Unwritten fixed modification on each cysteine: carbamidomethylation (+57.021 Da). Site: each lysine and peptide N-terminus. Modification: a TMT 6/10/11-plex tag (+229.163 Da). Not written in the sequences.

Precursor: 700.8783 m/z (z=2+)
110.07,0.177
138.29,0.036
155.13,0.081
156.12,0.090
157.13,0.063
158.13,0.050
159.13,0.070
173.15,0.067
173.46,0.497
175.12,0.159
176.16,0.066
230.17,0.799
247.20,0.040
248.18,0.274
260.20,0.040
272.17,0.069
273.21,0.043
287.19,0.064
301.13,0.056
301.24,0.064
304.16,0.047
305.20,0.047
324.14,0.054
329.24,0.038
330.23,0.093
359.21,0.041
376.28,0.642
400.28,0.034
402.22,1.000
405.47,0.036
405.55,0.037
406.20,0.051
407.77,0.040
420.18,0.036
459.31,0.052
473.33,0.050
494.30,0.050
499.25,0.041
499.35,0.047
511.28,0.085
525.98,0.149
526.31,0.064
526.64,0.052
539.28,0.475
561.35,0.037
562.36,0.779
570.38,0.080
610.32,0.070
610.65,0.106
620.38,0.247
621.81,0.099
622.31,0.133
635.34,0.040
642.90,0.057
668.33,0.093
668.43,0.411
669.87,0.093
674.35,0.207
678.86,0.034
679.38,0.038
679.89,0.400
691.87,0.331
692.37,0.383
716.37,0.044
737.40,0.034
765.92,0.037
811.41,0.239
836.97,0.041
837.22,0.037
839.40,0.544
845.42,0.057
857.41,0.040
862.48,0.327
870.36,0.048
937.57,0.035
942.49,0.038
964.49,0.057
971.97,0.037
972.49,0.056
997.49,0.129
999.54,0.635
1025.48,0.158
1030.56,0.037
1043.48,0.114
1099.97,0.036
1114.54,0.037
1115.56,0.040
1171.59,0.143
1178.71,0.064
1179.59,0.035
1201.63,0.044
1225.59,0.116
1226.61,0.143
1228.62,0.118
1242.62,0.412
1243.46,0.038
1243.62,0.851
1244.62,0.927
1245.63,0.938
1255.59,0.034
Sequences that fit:
* GDHYHWK	0.90
PTMs: only the fixed ones
Chemical formula: C60[13C]8H95N15[15N]2O15
Precursor error: +1.3 ppm
Share of listed intensity explained: 41%
Bonds covered: 5 of 6
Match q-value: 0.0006
From protein: EF-hand domain-containing protein 1 (EFHC1, Q5JVL4)
Residues: 160-166
Species: Homo sapiens
Observed mass: 1399.742 Da
What each peak is:
y1: 376.28
y2: 562.36
y4: 862.48
y5: 999.54
b1: 287.19
b2: 402.22
b3: 539.28
b5: 839.40
b6: 1025.48
a3: 511.28
a5: 811.41
a6: 997.49
prec-H2O 2+: 691.87
H immonium: 110.07
whole tag: 230.17
prec-H2O 2+ isotope: 692.37

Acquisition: The sample material stems from Homo sapiens. Recorded for this sample: material: sperm from semen; clinical group: normal. The peptides result from digestion with trypsin. Spectra were recorded on Orbitrap Fusion using HCD fragmentation.